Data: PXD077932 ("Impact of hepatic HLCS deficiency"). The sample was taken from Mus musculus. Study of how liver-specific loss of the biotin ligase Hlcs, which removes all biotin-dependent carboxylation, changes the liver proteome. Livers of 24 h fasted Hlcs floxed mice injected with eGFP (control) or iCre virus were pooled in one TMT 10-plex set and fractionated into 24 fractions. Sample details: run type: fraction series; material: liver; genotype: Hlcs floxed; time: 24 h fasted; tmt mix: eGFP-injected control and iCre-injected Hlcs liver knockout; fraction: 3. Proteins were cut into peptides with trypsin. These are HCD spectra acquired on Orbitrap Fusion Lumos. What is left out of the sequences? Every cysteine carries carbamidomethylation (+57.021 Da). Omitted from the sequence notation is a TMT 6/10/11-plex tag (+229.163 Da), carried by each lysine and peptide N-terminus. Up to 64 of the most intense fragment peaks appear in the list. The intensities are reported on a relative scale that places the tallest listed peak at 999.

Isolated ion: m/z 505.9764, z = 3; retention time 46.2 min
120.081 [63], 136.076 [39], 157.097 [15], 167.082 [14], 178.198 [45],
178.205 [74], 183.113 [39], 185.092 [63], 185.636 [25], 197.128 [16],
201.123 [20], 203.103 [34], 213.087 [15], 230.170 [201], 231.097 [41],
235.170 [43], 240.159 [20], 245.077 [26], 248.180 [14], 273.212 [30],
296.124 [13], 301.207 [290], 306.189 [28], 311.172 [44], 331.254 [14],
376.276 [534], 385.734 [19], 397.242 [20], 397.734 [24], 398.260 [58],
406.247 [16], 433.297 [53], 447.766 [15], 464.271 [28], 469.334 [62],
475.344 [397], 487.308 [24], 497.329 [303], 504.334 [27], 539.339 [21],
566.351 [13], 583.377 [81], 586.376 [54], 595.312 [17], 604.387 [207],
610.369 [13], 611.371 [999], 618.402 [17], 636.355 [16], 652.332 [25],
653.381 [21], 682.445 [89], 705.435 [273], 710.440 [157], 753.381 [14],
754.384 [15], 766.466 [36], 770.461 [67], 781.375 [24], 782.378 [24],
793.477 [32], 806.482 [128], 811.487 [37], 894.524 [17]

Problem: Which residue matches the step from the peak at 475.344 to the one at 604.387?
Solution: Difference 129.043, in line with glutamate (E) (residue mass 129.043).

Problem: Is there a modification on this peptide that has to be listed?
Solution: None to report.

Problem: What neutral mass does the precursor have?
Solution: 1514.907 Da; that is (m/z − 1.00728) times 3.

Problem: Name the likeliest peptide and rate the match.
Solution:
1. APVNVTTEVK 99%

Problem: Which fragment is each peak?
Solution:
- 611.371: b4
- 376.276: y1
- 475.344: y2
- 497.329: b3
- 301.207: b1
- 705.435: y4
- 604.387: y3
- 230.170: intact tag
- 710.440: b5
- 806.482: y5
- 682.445: a5
- 583.377: a4
- 185.092: internal TT-H2O
- 469.334: a3
- 398.260: b2
- 586.376: y3-H2O
- 311.172: internal PVN
- 231.097: internal TE
- 183.113: internal VT-H2O
- 811.487: b6
- 203.103: internal TT
- 793.477: b6-H2O
- 273.212: a1
- 201.123: internal VT
- 894.524: b7-H2O
- 197.128: internal PV
- 213.087: internal TE-H2O

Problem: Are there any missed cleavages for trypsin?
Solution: Zero.

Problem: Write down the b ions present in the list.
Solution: b1, b2, b3, b4, b5 and b6.

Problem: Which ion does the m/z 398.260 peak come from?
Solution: The m/z 398.260 peak is b2, meaning the first 2 residues (AP), charge 1+.

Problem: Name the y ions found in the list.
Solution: y1, y2, y3, y4 and y5.